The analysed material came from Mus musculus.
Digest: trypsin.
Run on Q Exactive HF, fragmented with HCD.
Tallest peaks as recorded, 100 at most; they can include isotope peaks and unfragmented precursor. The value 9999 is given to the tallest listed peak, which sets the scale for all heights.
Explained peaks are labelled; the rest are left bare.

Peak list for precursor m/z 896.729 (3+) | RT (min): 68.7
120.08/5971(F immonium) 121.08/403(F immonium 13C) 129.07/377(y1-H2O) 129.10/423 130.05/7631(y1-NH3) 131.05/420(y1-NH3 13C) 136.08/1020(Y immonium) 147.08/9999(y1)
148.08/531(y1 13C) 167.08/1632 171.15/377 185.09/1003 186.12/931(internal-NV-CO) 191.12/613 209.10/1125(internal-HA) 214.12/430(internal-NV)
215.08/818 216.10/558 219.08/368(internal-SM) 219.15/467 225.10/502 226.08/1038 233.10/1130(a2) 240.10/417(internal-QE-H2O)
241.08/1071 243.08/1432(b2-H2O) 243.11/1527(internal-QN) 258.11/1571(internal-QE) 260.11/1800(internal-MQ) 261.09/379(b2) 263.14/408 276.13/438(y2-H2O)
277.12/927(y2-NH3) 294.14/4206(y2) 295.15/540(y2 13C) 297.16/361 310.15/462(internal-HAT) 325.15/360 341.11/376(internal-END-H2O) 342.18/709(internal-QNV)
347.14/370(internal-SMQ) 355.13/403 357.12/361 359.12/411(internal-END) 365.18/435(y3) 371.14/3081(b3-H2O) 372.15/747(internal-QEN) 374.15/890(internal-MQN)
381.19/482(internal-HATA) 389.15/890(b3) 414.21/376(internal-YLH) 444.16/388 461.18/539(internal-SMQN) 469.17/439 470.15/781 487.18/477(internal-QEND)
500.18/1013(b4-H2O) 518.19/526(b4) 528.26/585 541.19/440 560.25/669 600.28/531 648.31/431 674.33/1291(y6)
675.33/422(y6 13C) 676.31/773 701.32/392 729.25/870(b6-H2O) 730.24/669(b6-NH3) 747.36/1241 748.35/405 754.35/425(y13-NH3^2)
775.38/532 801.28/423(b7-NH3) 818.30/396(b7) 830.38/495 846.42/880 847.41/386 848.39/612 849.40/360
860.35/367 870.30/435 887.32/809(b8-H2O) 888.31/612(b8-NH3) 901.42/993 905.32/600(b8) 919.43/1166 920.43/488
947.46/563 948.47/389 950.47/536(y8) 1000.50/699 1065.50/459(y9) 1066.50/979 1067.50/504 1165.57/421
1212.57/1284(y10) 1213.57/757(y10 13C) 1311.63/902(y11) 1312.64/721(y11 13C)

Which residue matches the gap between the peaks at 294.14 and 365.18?
A difference of 71.04 is observed; it matches alanine (A), residue mass 71.04.

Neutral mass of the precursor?
Subtract 1.00728 from the m/z and multiply the result by 3: 2687.165 Da.

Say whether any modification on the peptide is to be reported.
Nope.

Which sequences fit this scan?
* EMQENDASMQNVVFDYLHATAFQ (confidence 0.99)

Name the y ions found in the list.
y1, y2, y3, y6, y8, y9, y10 and y11.

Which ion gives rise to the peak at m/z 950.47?
Peak m/z 950.47 -> y8: the last 8 residues (YLHATAFQ), charge 1+.